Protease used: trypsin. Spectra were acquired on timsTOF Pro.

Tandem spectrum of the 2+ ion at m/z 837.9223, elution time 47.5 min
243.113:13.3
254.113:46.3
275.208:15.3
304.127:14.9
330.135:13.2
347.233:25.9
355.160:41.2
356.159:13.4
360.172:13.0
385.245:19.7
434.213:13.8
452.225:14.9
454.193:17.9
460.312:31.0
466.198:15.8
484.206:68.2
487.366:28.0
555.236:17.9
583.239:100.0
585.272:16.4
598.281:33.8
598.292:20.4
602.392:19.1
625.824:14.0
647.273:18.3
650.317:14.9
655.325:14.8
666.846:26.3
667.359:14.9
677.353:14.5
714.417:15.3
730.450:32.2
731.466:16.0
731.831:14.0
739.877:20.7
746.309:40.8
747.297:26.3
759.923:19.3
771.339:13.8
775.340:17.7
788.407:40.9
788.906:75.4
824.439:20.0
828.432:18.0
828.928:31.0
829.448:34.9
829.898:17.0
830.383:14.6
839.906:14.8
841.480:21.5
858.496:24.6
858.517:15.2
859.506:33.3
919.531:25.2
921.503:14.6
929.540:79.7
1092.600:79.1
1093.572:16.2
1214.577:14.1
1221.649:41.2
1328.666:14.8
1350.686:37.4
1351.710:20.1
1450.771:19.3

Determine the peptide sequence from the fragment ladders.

Since the precursor at m/z 837.9223 has charge 2+, its neutral mass is 1673.830 Da.

From a start of water plus a proton (19.018), the y ions read from the C-terminal end:
y2 275.208: +256.190 = maybe K + K
y4 487.366: +212.158 = a gap (could be L/I + V, in either order)
y5 602.392: +115.026 = D
y6 730.450: +128.058 = Q
y7 858.496: +128.046 = Q
y8 929.540: +71.044 = A
y9 1092.600: +163.060 = Y
y10 1221.649: +129.049 = E
y11 1350.686: +129.037 = E
Whole peptide (MH+) minus the last y ion: 324.15 = an open gap

b ladder (N-terminus first), start = proton (1.007):
b ion 254.113: +253.106 = an open gap
b ion 454.193: +200.080 = a gap (could be A + E, in either order)
b ion 583.239: +129.046 = E
b ion 746.309: +163.070 = Y

Between the cleavages of b 254.113 and y 1350.686, by the precursor mass: 71.05 = A

Combined: <253.106>AEEYAQQD<212.158><256.190>. These steps give only the mass of each gap.

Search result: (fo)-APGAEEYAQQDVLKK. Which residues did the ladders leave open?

253.106 = (fo)-APG (calculated 253.106)
212.158 = VL (calculated 212.152)
256.190 = KK (calculated 256.190)
Whole peptide: calculated 1673.826 Da, measured 1673.830.

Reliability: high, 90%
Assigned peaks: 275.208: y2; 487.366: y4; 602.392: y5; 730.450: y6; 858.496: y7; 929.540: y8; 1092.600: y9; 1221.649: y10; 1350.686: y11; 739.877: y13^2+; 788.407: y14^2+; 254.113: b3; 454.193: b5; 583.239: b6; 746.309: b7; 841.480: y7-NH3; 666.846: y11-H2O^2+; 828.928: parent-H2O^2+; 355.160: internal PGAE; 484.206: internal PGAEE; 647.273: internal PGAEEY; 788.906: y14^2+ iso1